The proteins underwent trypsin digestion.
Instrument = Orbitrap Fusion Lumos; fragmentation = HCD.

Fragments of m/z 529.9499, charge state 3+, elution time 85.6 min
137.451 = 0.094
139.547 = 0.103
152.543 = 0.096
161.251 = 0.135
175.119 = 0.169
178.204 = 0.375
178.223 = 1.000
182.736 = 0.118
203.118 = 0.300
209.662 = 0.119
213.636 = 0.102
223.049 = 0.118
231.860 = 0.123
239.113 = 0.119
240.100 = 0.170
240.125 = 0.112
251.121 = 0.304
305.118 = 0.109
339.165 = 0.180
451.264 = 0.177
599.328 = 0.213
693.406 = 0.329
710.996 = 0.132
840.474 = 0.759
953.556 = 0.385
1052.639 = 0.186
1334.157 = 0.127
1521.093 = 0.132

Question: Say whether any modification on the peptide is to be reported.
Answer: Reportable modification: yes; a diglycine remnant of ubiquitin on K8.

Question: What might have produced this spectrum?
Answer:
  FMEQVIFK(+114.04)YLR, 99%

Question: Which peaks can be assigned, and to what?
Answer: 175.12 y1, 251.12 a2, 451.26 y3, 693.41 y4, 840.47 y5, 953.56 y6, 1052.64 y7

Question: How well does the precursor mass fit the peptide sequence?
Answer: Theory gives m/z 529.9499; the error is then 0.0 ppm.

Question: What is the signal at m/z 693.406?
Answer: m/z 693.406 is due to y4, that is, the last 4 residues (KYLR), charge 1+.

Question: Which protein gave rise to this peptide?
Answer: Actin-related protein 3 (ACTR3, P61158), residues 92 to 102.

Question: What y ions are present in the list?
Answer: y1, y3, y4, y5, y6 and y7.